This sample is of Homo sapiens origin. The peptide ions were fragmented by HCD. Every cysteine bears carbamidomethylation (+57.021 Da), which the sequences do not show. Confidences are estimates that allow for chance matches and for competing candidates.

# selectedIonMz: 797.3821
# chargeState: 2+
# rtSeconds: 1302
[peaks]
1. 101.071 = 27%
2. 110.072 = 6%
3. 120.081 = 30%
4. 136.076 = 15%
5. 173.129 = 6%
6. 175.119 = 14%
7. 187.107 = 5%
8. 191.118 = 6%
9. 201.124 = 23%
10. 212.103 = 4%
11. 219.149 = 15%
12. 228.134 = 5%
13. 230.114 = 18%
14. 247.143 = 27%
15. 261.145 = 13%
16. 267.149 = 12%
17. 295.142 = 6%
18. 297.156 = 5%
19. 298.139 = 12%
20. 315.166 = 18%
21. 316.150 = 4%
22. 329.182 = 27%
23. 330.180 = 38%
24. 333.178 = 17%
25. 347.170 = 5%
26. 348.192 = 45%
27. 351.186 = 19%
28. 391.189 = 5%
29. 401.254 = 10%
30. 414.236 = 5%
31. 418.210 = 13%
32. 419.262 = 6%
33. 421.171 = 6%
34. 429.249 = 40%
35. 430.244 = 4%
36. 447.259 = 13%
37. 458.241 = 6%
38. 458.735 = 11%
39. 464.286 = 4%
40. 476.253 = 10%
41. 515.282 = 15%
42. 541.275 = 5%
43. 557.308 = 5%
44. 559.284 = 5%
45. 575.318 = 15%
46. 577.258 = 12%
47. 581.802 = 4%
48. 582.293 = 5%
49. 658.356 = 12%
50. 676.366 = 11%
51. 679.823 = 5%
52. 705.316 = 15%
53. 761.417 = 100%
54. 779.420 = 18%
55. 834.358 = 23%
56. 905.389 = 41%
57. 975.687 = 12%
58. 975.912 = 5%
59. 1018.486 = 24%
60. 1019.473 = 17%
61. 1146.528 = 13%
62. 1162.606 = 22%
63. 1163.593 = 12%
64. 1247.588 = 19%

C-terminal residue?
Arginine, R.

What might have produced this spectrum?
FAQTQLAEQGEESR (secure)

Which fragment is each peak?
immonium Q (101.071) | immonium F (120.081) | y1 (175.119) | a2 (191.118) | b3 (347.170) | y3 (391.189) | internal TQLA (414.236) | y5 (577.258) | y12-NH3++ (679.823) | y6 (705.316) | y7 (834.358) | y8 (905.389) | y9 (1018.486) | y10 (1146.528) | y11 (1247.588)

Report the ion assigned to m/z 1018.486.
The signal at m/z 1018.486 corresponds to y9, namely the last 9 residues (LAEQGEESR), charge 1+.

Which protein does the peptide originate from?
Glucose-induced degradation protein 8 homolog (GID8, Q9NWU2), residues 124 to 137.

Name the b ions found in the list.
b3.